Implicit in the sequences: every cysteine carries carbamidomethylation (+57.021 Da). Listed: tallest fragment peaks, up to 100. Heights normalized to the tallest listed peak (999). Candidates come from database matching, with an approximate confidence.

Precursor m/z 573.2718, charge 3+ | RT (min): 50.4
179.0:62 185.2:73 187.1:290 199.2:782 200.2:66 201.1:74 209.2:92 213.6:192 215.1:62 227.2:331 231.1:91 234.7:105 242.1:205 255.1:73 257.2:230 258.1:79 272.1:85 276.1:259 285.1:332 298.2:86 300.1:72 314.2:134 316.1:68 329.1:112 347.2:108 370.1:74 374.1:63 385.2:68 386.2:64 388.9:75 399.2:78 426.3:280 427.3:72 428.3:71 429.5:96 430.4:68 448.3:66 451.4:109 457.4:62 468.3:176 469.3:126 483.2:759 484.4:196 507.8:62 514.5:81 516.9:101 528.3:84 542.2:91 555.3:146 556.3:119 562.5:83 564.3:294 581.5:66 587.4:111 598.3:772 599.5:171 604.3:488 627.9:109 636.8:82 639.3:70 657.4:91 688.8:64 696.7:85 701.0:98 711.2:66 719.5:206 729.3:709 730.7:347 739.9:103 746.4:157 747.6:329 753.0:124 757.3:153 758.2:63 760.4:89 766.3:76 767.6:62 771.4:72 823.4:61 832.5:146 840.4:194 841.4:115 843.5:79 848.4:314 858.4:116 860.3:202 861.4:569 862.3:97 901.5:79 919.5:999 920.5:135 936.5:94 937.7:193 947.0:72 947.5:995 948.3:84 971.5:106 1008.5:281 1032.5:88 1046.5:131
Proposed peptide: SVLQQTGGSMMDGPGPR
Assignment confidence: high
PTMs: none
Chemical formula: C69H116N22O25S2
Mass error: +0.7 ppm
Bonds covered: 10 of 16
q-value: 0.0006
Protein match: Serine/arginine repetitive matrix protein 2 (Srrm2, Q8BTI8)
Neutral mass: 1716.794 Da
Peptide ends: one end was not made by the enzyme
Peak assignments: y9 (947.5), y6 (598.3), y5 (483.2), y7 (729.3), b2 (187.1), y4 (426.3), y5++ (242.1), y8 (860.3), y5 13C (484.4), y4++ (213.6), y6 13C (599.5), b9 (858.4), y3 (329.1), b10-H2O (971.5), b6 (657.4), a5 (528.3), y9 13C (948.3), y15++ (766.3), y2-NH3 (255.1), y4 13C (427.3), b8 (771.4), b3 (300.1), b6-H2O (639.3)

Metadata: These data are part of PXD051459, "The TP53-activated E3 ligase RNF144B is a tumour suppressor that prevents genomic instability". The sample originates from Mus musculus. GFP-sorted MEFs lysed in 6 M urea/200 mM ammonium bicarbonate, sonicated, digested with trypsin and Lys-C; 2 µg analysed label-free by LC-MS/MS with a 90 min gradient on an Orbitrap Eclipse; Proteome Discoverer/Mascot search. Sample conditions: material: oncogene-expressing (E1A, HRas G12V) mouse embryonic fibroblasts; genotype: Rnf144b knockdown (shRNA); medium: DMEM with 10% FBS. Proteins were subjected to digestion with trypsin. Run on Orbitrap Eclipse, fragmented with HCD. The fragment scans are low resolution (about ±0.5 m/z).